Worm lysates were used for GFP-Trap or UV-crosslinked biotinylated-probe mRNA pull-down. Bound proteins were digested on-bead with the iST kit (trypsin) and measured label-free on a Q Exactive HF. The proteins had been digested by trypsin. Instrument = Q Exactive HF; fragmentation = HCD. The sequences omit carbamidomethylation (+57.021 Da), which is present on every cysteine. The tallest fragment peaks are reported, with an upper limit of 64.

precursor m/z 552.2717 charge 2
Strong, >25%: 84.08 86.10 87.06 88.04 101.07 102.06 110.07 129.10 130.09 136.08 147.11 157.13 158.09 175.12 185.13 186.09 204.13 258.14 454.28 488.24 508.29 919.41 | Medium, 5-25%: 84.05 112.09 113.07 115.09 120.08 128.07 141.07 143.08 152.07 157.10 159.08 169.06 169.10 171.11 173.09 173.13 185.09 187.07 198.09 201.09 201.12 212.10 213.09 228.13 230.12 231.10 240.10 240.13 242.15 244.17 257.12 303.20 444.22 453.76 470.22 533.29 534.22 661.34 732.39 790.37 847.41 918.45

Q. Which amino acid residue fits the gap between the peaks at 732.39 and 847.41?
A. Taking the difference yields 115.02, in agreement with aspartate (D), residue mass 115.03.

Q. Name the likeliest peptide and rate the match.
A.
- NAADAQTEVGK [almost certain, 99%]

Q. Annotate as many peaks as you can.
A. y1 at 147.11, y1-H2O at 129.10, a2 at 158.09, b2 at 186.09, immonium K-NH3 at 84.08, immonium D at 88.04, immonium Q at 101.07, y1-NH3 at 130.09, y2 at 204.13, y5-H2O^2+ at 258.14, a1 at 87.06, immonium E at 102.06, b3-NH3 at 240.10, immonium E-H2O at 84.05, y9 at 918.45, y8 at 847.41, b3 at 257.12, y5 at 533.29, y3 at 303.20, b2-NH3 at 169.06, y7 at 732.39

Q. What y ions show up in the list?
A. y1, y2, y3, y5, y7, y8 and y9.

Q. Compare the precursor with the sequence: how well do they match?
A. The error is +3.1 ppm, given a calculated m/z of 552.2700.

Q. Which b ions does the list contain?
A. b2 and b3.